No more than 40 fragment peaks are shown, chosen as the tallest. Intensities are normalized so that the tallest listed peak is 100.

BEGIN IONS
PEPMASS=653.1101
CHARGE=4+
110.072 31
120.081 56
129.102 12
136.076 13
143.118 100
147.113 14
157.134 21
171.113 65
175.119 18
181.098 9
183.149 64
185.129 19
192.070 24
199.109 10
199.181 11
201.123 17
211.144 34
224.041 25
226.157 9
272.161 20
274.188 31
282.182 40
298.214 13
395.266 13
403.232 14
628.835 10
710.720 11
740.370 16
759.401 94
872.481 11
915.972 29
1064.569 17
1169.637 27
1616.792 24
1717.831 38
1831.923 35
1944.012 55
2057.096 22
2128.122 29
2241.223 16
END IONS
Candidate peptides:
#1 GLTPLAILLTHAHFDHIGALDEVR [0.99]
Mass error: -0.5 ppm
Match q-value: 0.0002
Protein: Probable metallo-hydrolase YqgX (yqgX, P54501)
Species: Bacillus subtilis
Precursor neutral mass: 2608.411 Da
Marked peaks:
175.119: y1
274.188: y2
403.232: y3
759.401: y7
872.481: y8
740.370: y13^2
1616.792: y14
1717.831: y15
915.972: y16^2
1944.012: y17
2057.096: y18
2128.122: y19
1064.569: y19^2
2241.223: y20
1169.637: y21^2
171.113: b2
272.161: b3
143.118: a2
157.134: internal-LA-CO
181.098: internal-TP-H2O
183.149: internal-PL-CO
185.129: internal-LA
199.109: internal-TP
211.144: internal-PL
282.182: internal-PLA
298.214: internal-LAI
395.266: internal-PLAI
110.072: immonium H
120.081: immonium F

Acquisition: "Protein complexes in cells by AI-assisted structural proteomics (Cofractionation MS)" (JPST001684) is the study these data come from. Material from Bacillus subtilis subsp. subtilis str. 168 was analysed. The sample: strain: 168. The enzyme used for digestion was trypsin. The instrument in this experiment was Q Exactive.